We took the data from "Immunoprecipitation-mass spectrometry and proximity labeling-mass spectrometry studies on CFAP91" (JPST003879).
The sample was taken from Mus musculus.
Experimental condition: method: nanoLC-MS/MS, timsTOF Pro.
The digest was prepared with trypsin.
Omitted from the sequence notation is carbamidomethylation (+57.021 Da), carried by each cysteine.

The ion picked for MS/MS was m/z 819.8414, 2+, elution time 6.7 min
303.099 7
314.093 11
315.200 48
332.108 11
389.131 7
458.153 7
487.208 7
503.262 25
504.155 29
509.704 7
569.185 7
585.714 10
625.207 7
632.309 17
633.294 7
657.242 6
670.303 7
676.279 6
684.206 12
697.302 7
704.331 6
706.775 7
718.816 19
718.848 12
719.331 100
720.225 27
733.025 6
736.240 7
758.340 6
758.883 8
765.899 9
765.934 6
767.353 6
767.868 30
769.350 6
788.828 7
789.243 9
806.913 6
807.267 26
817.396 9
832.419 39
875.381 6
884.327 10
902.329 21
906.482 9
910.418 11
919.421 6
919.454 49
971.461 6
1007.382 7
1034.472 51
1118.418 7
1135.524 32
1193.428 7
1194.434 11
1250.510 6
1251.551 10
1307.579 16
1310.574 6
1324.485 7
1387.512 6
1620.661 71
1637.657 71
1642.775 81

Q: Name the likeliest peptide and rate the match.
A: DSEGDTDSISEGMPAK (very high, 99%)

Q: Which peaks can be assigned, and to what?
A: 315.200 [y3], 503.262 [y5], 632.309 [y6], 719.331 [y7], 832.419 [y8], 919.454 [y9], 1034.472 [y10], 1135.524 [y11], 1307.579 [y13], 718.816 [y14²⁺], 332.108 [b3], 389.131 [b4], 504.155 [b5], 720.225 [b7], 807.267 [b8], 1007.382 [b10], 1193.428 [b12], 1324.485 [b13], 314.093 [b3-H2O], 789.243 [b8-H2O], 902.329 [b9-H2O], 1118.418 [b11-H2O]

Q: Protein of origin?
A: Beta-gamma crystallin domain containing 3 (Crybg3, A0A338P6N4), residues 1729 to 1744.